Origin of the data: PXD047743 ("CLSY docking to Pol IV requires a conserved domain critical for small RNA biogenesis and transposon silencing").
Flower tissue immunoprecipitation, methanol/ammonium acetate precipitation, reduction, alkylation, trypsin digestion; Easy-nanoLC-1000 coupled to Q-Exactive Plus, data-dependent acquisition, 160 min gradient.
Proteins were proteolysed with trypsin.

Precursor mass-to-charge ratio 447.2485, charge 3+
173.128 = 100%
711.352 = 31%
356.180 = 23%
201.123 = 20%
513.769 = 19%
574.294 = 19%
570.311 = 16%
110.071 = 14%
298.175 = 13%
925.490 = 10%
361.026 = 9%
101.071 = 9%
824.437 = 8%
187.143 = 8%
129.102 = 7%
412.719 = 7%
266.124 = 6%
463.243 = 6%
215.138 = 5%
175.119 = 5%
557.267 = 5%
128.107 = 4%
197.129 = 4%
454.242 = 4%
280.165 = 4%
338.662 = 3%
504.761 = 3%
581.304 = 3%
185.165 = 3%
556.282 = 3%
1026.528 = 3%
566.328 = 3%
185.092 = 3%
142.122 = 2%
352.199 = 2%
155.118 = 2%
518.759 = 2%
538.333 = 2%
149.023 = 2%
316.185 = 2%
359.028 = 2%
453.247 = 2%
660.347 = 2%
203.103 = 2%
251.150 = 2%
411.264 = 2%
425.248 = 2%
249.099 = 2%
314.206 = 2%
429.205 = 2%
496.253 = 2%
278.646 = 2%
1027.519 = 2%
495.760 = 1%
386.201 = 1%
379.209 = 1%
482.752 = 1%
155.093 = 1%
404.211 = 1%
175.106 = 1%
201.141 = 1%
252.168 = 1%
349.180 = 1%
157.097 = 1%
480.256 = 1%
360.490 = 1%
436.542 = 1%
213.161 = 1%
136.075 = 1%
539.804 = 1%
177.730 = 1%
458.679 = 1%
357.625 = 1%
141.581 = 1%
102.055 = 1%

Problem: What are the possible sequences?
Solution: TVITTIHQPSSR
Estimated probability: 0.99
Other contenders: none

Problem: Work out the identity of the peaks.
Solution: 173.128 [a2] | 711.352 [y6] | 356.180 [y6^2] | 201.123 [b2] | 513.769 [y9^2] | 574.294 [y5] | 570.311 [y10^2] | 110.071 [imm H] | 298.175 [int ITT-18] | 925.490 [y8] | 101.071 [imm Q] | 824.437 [y7] | 187.143 [int IT-28] | 412.719 [y7^2] | 266.124 [int HQ] | 463.243 [y8^2] | 215.138 [int IT] | 175.119 [y1] | 557.267 [y5-17] | 197.129 [int IT-18] | 454.242 [y8-18^2] | 504.761 [y9-18^2] | 185.165 [int VI-28] | 556.282 [y5-18] | 1026.528 [y9] | 185.092 [int PS] | 352.199 [int TIH] | 316.185 [int ITT] | 453.247 [int TTIH] | 203.103 [int TT] | 251.150 [int IH] | 314.206 [b3] | 429.205 [y4-17] | 278.646 [y5-18^2] | 379.209 [int IHQ] | 404.211 [y7-17^2] | 175.106 [int TT-28] | 349.180 [y3] | 157.097 [int PS-28] | 480.256 [int TIHQ] | 213.161 [int VI] | 539.804 [b10^2]

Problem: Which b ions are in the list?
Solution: b2, b3 and b10.